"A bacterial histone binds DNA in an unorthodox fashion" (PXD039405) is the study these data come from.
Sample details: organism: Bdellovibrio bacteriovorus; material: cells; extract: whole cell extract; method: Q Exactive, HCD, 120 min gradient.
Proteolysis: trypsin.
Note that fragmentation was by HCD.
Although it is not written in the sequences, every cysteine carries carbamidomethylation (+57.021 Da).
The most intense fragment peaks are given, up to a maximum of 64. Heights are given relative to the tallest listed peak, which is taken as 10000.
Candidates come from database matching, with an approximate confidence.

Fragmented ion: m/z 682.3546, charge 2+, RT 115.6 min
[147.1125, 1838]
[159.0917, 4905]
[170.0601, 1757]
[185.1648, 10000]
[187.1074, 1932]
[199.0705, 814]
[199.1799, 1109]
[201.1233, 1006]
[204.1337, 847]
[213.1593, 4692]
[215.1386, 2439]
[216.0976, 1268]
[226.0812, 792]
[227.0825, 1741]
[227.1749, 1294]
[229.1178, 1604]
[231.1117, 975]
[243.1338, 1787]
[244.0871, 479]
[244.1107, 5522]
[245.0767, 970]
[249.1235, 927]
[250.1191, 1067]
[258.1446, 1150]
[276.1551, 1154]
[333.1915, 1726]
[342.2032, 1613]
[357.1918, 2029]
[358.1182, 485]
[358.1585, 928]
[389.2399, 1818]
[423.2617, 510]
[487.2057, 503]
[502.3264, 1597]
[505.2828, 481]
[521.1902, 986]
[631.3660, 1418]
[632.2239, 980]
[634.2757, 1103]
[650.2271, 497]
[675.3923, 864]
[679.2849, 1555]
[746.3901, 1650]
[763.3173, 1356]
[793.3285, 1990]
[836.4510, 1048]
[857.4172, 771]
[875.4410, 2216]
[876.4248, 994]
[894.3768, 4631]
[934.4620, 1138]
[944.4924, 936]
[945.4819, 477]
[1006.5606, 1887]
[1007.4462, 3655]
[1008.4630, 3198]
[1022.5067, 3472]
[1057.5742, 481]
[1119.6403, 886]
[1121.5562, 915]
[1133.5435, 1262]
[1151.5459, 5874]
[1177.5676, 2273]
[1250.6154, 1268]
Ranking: {"IVEFEDELLEK": "99%"}
Modified residues: none
Elemental formula: C62H98N12O22
Monoisotopic mass: 1362.6919 Da
Mass error: +2.0 ppm
Matched intensity: 39%
Bond coverage: 10 of 10
Taxon: Bdellovibrio bacteriovorus
Neutral mass: 1362.695 Da
Annotated peaks: 147.1125 = y1; 185.1648 = a2; 213.1593 = b2; 258.1446 = y2-H2O; 276.1551 = y2; 342.2032 = b3; 358.1585 = internal-DEL; 389.2399 = y3; 487.2057 = internal-EDEL; 502.3264 = y4; 521.1902 = internal-EFED; 631.3660 = y5; 746.3901 = y6; 857.4172 = y7-H2O; 875.4410 = y7; 1022.5067 = y8; 1133.5435 = y9-H2O; 1151.5459 = y9; 1250.6154 = y10
Apparently also in the isolation window: NELGINADLYLK (2+), giving 423.2617 = y3; 836.4510 = y7; 1006.5606 = y9; 1119.6403 = y10